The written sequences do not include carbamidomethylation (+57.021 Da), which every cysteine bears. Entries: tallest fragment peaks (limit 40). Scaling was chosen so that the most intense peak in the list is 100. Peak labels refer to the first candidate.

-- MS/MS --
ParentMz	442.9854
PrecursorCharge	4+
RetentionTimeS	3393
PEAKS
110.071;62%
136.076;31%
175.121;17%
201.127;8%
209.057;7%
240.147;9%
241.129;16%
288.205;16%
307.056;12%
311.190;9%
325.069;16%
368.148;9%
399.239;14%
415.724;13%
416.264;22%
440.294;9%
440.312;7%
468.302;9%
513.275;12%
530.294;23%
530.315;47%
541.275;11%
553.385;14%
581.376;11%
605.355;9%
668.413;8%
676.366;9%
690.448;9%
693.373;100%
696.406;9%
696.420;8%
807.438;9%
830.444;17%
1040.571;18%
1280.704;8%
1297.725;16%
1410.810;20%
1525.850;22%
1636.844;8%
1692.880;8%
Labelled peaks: 175.121 [y1] | 288.205 [y2] | 416.264 [y3] | 530.315 [y4] | 693.373 [y5] | 830.444 [y6] | 415.724 [y6++] | 1040.571 [y8] | 1297.725 [y10] | 1410.810 [y11] | 1525.850 [y12] | 399.239 [y3-NH3] | 513.275 [y4-NH3] | 1280.704 [y10-NH3] | 1636.844 [y13-H2O] | 110.071 [imm(H)] | 136.076 [imm(Y)]
Proposed sequence: NEDLTRPLHYNQIR (99%)
Modified residues: none; Error: +6.1 ppm; Matched intensity: 65%; Backbone bonds with an ion: 10 of 13; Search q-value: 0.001

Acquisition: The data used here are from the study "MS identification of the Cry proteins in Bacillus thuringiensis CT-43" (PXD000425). The sample was prepared from Bacillus thuringiensis. Cry proteins extracted, separated by SDS-PAGE; bands tryptically digested and analysed by LC-MS/MS; spectra searched with Mascot against the strain CT-43 protein database. The sample: strain: CT-43. Proteolysis: trypsin.